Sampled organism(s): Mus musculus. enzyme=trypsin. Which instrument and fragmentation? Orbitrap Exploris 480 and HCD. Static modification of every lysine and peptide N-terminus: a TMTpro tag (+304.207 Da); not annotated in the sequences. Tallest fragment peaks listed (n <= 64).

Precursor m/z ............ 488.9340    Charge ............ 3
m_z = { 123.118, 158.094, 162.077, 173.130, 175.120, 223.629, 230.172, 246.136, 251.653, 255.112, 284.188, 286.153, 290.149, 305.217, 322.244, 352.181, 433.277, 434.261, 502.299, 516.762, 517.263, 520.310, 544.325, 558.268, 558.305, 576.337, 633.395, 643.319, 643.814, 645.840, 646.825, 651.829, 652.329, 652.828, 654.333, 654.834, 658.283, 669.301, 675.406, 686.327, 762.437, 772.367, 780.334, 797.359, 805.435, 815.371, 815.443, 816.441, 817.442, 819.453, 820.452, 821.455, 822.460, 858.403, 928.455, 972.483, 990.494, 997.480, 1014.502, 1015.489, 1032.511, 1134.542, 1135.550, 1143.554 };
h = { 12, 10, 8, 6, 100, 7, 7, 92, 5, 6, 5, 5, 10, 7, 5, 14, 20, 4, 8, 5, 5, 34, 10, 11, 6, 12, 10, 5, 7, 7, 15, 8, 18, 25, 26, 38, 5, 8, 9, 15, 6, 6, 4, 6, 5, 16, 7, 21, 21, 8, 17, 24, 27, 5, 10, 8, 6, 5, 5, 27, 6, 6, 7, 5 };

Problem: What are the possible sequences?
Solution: QSLEQERDR - 99%

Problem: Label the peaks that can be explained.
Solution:
mz,ion
175.120,y1
290.149,y2
223.629,y3++
352.181,y5++
1032.511,y8
516.762,y8++
433.277,b1
520.310,b2
633.395,b3
762.437,b4
645.840,b8++
158.094,y1-NH3
558.268,y4-NH3
686.327,y5-NH3
815.371,y6-NH3
928.455,y7-NH3
1014.502,y8-H2O
1015.489,y8-NH3
502.299,b2-H2O
305.217,whole tag
517.263,y8++ isotope